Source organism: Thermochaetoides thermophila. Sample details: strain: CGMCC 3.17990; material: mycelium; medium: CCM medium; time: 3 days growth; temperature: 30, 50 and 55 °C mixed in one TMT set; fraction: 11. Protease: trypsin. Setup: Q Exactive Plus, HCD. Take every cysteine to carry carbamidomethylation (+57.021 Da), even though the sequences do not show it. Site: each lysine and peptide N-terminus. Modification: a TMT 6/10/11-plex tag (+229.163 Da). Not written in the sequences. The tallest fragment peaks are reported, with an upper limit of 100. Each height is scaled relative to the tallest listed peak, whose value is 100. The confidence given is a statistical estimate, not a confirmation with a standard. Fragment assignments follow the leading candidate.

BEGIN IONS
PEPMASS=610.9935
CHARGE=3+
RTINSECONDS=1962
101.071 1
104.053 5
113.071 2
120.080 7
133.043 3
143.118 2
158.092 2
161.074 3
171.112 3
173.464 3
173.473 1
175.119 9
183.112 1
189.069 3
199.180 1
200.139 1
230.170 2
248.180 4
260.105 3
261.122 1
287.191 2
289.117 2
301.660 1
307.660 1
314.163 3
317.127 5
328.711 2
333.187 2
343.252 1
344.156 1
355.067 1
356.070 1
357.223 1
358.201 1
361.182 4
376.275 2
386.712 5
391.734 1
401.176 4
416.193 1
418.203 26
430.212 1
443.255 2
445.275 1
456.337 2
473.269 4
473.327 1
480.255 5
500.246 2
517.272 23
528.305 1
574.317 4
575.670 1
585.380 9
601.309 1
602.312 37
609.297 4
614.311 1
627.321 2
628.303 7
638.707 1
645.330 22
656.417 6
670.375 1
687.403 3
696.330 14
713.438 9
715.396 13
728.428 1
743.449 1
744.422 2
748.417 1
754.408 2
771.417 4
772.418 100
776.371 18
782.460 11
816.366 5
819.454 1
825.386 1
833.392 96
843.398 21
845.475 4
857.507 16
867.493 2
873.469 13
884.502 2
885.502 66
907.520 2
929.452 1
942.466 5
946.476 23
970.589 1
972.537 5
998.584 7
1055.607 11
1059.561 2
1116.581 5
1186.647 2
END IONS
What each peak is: [(772.42, "b5"), (833.39, "y8"), (885.50, "b6"), (602.31, "b3"), (418.20, "y4"), (946.48, "y9"), (517.27, "y5"), (645.33, "y6"), (776.37, "y7"), (857.51, "a6"), (715.40, "b4"), (1055.61, "b8"), (175.12, "y1"), (998.58, "b7"), (628.30, "y6-NH3"), (317.13, "internal-GMQ"), (104.05, "immonium M"), (816.37, "y8-NH3"), (1116.58, "y11"), (574.32, "a3"), (473.27, "b2"), (401.18, "y4-NH3"), (361.18, "y3"), (260.11, "internal-MQ"), (189.07, "internal-GM"), (687.40, "a4"), (314.16, "y6-H2O^2"), (171.11, "internal-IG"), (161.07, "internal-GM-CO"), (230.17, "tag ion"), (627.32, "y6-H2O"), (500.25, "y5-NH3"), (143.12, "internal-IG-CO"), (867.49, "b6-H2O"), (1059.56, "y10"), (744.42, "a5"), (1186.65, "b9"), (754.41, "b5-H2O"), (287.19, "b1"), (158.09, "y1-NH3"), (430.21, "internal-IGMQ"), (445.28, "a2"), (929.45, "y9-NH3"), (970.59, "a7"), (344.16, "y3-NH3"), (416.19, "internal-GMQV"), (101.07, "immonium Q")]
Candidate: GWEIGLIGMQVGGER, probability 0.99
Modified residues: only the fixed ones
Monoisotopic mass: 1829.9661 Da
Error: -4.0 ppm
Matched intensity: 76%
Cleavages seen: 13 of 14
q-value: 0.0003
Protein match: FK506-binding protein 4 (FPR4, G0SC91)
Location: 435-449
Precursor neutral mass: 1829.959 Da